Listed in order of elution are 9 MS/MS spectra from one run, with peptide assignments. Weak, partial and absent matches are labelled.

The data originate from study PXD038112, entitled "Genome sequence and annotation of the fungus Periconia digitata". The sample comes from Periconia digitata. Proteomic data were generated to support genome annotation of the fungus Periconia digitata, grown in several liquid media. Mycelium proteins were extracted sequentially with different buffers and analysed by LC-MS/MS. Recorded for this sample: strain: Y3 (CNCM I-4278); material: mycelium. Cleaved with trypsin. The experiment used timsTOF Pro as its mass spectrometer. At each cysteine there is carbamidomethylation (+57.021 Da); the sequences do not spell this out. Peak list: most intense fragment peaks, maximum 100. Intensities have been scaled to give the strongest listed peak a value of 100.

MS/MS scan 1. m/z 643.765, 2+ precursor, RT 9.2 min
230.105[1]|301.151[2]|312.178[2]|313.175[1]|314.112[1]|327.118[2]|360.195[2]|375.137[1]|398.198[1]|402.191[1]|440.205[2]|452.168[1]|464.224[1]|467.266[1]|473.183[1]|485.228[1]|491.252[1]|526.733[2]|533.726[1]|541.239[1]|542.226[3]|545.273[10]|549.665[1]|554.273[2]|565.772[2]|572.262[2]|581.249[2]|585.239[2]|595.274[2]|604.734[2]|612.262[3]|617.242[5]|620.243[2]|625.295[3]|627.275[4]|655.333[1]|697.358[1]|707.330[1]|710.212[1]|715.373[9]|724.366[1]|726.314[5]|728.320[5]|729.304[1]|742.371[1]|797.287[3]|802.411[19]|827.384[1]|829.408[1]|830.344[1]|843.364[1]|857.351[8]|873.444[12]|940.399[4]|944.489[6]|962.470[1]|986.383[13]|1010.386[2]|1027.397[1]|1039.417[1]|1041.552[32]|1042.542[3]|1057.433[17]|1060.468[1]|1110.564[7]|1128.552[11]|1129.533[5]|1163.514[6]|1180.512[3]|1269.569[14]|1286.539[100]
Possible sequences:
1) TQAEEWDDHR (90%)
Theoretical neutral mass: 1285.5323 Da
Backbone bonds with an ion: 6 of 9
Source protein: HD domain-containing protein (PDIGIT_LOCUS2533, A0A9W4XI99)
Peak labels: b3 = 301.151, y2 = 312.178, y4 = 542.226, y5 = 728.320, y6 = 857.351, y7 = 986.383, y8-H2O = 1039.417, y8 = 1057.433, parent = 1286.539

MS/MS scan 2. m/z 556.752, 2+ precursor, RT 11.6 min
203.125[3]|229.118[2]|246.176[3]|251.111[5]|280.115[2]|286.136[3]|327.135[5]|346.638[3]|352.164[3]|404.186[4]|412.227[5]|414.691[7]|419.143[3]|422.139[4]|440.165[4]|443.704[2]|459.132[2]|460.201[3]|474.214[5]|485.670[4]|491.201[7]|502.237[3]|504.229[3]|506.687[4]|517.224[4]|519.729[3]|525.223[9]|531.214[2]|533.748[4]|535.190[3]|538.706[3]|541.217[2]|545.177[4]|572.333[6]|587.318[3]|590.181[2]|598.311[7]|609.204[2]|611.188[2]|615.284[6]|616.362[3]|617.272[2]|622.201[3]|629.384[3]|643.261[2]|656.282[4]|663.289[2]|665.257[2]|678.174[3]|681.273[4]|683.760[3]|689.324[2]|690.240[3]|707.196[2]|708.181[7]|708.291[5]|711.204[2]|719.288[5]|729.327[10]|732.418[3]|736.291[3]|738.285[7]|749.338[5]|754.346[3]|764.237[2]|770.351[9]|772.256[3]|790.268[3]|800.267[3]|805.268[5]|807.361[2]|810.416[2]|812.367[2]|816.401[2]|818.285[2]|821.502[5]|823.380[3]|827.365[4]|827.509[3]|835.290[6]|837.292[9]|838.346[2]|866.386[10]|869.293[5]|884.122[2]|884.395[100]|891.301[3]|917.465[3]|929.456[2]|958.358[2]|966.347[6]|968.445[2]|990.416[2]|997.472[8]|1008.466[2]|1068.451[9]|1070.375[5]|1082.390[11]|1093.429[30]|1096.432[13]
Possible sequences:
1) DLGGGDWHQK (99%)
Theoretical neutral mass: 1111.5047 Da
Backbone bonds with an ion: 7 of 9
Source protein: Amino acid transporter (PDIGIT_LOCUS5599, A0A9W4UBF0)
Peak labels: b2 = 229.118, b3 = 286.136, y3 = 412.227, y4 = 598.311, y6 = 770.351, y7 = 827.365, b8 = 838.346, y8-H2O = 866.386, y8 = 884.395, y9 = 997.472

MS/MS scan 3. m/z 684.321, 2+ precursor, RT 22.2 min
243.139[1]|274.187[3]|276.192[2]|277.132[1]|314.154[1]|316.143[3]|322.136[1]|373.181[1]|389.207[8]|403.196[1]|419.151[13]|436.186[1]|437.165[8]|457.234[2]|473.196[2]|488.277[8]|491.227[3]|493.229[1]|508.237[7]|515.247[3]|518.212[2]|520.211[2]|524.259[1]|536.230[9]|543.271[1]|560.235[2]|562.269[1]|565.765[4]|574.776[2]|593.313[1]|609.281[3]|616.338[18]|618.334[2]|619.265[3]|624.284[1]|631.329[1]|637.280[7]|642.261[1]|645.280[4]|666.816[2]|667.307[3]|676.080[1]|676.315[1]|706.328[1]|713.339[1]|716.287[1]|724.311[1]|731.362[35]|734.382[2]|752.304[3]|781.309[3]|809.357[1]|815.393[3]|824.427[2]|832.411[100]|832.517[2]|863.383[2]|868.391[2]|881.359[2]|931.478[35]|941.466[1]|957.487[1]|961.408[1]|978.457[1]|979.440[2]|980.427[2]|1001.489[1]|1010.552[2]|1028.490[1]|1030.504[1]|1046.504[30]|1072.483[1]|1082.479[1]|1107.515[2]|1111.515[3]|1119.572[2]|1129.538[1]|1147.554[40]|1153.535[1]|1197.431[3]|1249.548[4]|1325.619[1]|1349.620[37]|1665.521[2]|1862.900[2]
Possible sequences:
1) GYTDVTDQVDVR (99%)
Theoretical neutral mass: 1366.6365 Da
Backbone bonds with an ion: 9 of 11
Source protein: DUF1000-domain-containing protein (PDIGIT_LOCUS14650, A0A9W4UR37)
Peak labels: y2 = 274.187, b3 = 322.136, y3 = 389.207, b4-H2O = 419.151, b4 = 437.165, y8-H2O^2 = 457.234, y4 = 488.277, a5 = 508.237, y9-NH3^2 = 515.247, b5-H2O = 518.212, b5 = 536.230, y10-NH3^2 = 565.765, a6 = 609.281, y5 = 616.338, b6-H2O = 619.265, b6 = 637.280, a7 = 724.311, y6 = 731.362, b7 = 752.304, y7-NH3 = 815.393, y7 = 832.411, y8 = 931.478, b9-H2O = 961.408, b9 = 979.440, y9-H2O = 1028.490, y9 = 1046.504, y10-H2O = 1129.538, y10 = 1147.554

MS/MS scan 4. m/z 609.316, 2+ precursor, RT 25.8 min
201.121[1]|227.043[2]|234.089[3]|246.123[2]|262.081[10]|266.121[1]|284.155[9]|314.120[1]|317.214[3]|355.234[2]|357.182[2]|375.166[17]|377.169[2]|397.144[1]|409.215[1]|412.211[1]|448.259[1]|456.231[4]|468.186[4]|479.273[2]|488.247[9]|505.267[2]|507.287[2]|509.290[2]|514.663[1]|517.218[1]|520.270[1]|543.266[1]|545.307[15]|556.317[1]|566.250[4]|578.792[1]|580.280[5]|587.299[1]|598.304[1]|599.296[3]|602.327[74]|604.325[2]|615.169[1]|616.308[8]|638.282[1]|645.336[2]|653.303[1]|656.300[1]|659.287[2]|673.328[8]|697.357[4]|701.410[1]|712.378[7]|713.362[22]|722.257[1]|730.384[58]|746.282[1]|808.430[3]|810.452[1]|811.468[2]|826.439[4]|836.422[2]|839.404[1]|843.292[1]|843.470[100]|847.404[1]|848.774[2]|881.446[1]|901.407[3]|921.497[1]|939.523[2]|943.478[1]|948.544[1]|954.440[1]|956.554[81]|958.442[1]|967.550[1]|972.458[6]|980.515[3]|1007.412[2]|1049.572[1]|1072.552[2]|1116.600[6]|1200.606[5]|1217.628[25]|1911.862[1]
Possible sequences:
1) TCILQGPMAVK (99%)
Theoretical neutral mass: 1216.6308 Da
Backbone bonds with an ion: 8 of 10
Source protein: Fatty acid synthase subunit beta (PDIGIT_LOCUS13349, A0A9W4UNV6)
Peak labels: a2 = 234.089, b2 = 262.081, y3 = 317.214, internal ILQ = 355.234, y7-NH3^2 = 357.182, b3 = 375.166, y4 = 448.259, b4 = 488.247, y5 = 545.307, b5-H2O = 598.304, y6 = 602.327, b5 = 616.308, a6 = 645.336, b6-NH3 = 656.300, b6 = 673.328, y7-NH3 = 713.362, y7 = 730.384, y8-NH3 = 826.439, y8 = 843.470, b8 = 901.407, y9-NH3 = 939.523, b9-H2O = 954.440, y9 = 956.554, b9 = 972.458, parent = 1217.628

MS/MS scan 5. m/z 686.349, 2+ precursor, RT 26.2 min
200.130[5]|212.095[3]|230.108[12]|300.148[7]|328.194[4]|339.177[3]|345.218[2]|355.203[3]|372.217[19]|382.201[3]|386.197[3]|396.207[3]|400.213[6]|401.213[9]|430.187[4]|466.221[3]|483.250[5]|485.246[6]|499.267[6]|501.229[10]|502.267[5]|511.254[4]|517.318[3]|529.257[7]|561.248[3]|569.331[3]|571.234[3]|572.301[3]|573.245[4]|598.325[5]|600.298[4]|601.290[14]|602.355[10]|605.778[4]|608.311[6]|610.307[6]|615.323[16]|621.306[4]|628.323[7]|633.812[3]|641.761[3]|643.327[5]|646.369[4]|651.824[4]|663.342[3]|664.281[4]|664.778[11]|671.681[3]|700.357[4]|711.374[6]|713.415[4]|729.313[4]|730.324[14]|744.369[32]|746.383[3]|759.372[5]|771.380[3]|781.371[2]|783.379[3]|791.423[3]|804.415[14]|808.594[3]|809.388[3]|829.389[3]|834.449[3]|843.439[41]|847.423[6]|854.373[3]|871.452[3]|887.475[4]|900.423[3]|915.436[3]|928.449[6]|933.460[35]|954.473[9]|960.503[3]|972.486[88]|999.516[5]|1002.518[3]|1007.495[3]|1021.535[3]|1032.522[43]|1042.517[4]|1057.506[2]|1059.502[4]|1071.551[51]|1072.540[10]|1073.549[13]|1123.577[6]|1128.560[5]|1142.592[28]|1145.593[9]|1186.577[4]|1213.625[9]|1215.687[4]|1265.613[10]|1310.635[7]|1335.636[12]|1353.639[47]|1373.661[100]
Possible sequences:
1) ASAAVEVEELEPK (99%)
Theoretical neutral mass: 1370.6929 Da
Backbone bonds with an ion: 9 of 12
Source protein: Glycogen [starch] synthase (PDIGIT_LOCUS2589, A0A9W4U5D1)
Peak labels: b3 = 230.108, y3-H2O = 355.203, b5-H2O = 382.201, b5 = 400.213, b6-H2O = 511.254, b6 = 529.257, y11-H2O^2 = 598.325, b7-H2O = 610.307, y5 = 615.323, b7 = 628.323, y6 = 744.369, y7 = 843.439, y8-H2O = 954.473, y8 = 972.486, b10 = 999.516, y9 = 1071.551, b11 = 1128.560, y10 = 1142.592, y11 = 1213.625

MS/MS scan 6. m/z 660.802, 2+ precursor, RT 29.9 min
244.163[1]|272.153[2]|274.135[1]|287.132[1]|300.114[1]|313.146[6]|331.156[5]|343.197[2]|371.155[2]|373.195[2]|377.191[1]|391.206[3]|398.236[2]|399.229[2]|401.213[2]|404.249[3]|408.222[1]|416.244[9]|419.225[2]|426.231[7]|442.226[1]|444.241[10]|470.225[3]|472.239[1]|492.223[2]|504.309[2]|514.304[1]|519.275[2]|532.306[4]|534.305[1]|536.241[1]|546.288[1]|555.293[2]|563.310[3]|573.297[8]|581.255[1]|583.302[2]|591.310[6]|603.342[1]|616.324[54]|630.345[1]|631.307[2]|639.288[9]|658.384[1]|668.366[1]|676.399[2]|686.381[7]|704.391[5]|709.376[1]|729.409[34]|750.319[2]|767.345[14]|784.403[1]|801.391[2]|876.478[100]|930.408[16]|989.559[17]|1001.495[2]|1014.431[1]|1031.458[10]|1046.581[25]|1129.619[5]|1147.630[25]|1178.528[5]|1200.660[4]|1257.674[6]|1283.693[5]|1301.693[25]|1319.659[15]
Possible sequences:
1) AAFTYQFDAMR (90%)
Theoretical neutral mass: 1319.5969 Da
Backbone bonds with an ion: 7 of 10
Source protein: Meiotic expression up-regulated protein 14 (PDIGIT_LOCUS8807, A0A9W4XWB3)
Peak labels: y3 = 377.191, y4 = 492.223, b5-H2O = 536.241, y9-NH3^2 = 581.255, y5 = 639.288, y6-NH3 = 750.319, y6 = 767.345, y7 = 930.408, y8-NH3 = 1014.431, y8 = 1031.458, y9 = 1178.528
Probable co-eluting peptide: TATGIFLPDSAVK [z=2] - y4 = 404.249, b5 = 444.241, y5 = 519.275, b6 = 591.310, y6 = 616.324, b7 = 704.391, y7 = 729.409, y8 = 876.478, y9 = 989.559, y10 = 1046.581, y11 = 1147.630

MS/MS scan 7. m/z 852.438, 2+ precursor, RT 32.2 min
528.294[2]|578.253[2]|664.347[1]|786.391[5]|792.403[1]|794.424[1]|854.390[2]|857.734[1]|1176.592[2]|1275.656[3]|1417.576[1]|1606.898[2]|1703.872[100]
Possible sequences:
1) DSLLVDFKPIQGDEK (60%)
Peak labels: b5 = 528.294, y7 = 786.391, y10 = 1176.592, y11 = 1275.656

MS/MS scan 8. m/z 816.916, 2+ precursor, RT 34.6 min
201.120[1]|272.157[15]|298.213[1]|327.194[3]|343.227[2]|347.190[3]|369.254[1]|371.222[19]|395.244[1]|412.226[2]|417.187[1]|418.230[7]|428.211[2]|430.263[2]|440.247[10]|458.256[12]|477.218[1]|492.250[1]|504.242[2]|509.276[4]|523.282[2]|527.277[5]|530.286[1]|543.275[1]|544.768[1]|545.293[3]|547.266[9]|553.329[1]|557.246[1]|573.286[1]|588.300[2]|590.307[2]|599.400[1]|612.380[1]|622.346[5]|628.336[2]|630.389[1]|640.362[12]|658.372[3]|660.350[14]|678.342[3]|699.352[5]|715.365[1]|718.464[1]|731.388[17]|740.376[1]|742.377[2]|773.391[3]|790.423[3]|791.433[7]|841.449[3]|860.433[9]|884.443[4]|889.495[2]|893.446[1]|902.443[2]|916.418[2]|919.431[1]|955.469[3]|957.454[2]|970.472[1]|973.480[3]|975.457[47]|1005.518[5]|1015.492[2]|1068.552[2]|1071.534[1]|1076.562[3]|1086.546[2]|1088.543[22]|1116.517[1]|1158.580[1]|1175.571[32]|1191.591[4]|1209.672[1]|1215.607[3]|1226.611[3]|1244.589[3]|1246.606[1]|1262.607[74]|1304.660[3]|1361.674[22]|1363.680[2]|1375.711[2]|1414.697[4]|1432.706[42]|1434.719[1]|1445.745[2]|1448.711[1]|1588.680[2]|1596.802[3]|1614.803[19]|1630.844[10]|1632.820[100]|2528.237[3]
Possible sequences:
1) SIAVSSIDEALEAAEK (99%)
Theoretical neutral mass: 1631.8254 Da
Backbone bonds with an ion: 12 of 15
Source protein: Carbamoyl phosphate synthase arginine-specific large chain, mitochondrial (PDIGIT_LOCUS4628, A0A9W4U9L6)
Peak labels: b2 = 201.120, b3 = 272.157, y3 = 347.190, b4 = 371.222, y4 = 418.230, a5 = 430.263, b5-H2O = 440.247, b5 = 458.256, b6-H2O = 527.277, y10^2 = 544.768, b6 = 545.293, y5 = 547.266, y11^2 = 588.300, b7-H2O = 640.362, b7 = 658.372, y6 = 660.350, y7 = 731.388, b8 = 773.391, y8 = 860.433, b9-H2O = 884.443, b9 = 902.443, b10-H2O = 955.469, y9-H2O = 957.454, b10 = 973.480, y9 = 975.457, b11-H2O = 1068.552, y10-NH3 = 1071.534, b11 = 1086.546, y10 = 1088.543, y11 = 1175.571, b12 = 1215.607, y12-H2O = 1244.589, y12 = 1262.607, y13 = 1361.674, y14-H2O = 1414.697, y14 = 1432.706, parent = 1632.820

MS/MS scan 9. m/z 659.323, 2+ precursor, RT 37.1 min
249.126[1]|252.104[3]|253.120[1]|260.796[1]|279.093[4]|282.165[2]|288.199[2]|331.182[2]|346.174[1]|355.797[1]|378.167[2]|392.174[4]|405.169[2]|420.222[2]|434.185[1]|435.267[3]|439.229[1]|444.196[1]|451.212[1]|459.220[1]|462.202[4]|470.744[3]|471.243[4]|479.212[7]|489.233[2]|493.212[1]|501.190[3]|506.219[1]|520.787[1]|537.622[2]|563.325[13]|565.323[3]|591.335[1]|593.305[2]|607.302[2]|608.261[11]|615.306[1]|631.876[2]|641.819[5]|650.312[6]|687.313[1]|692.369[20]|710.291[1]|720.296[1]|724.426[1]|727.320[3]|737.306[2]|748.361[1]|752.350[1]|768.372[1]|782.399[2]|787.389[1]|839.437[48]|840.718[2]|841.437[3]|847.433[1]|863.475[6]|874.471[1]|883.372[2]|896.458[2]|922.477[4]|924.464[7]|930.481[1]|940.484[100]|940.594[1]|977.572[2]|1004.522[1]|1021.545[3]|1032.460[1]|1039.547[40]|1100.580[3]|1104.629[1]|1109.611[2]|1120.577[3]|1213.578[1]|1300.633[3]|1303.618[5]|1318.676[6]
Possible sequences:
1) DYVTFEQFIR (99%)
Theoretical neutral mass: 1316.6401 Da
Backbone bonds with an ion: 7 of 9
Source protein: Alpha-actinin (PDIGIT_LOCUS6990, A0A9W4UCP6)
Peak labels: b2 = 279.093, y2 = 288.199, b3 = 378.167, y6^2 = 420.222, y3 = 435.267, a4 = 451.212, y7^2 = 470.744, b4 = 479.212, internal TFEQ = 506.219, y4 = 563.325, y9-NH3^2 = 593.305, b5-H2O = 608.261, parent-H2O^2 = 650.312, y5 = 692.369, b6-H2O = 737.306, y6 = 839.437, b7 = 883.372, y7-H2O = 922.477, y7 = 940.484, y8-H2O = 1021.545, y8 = 1039.547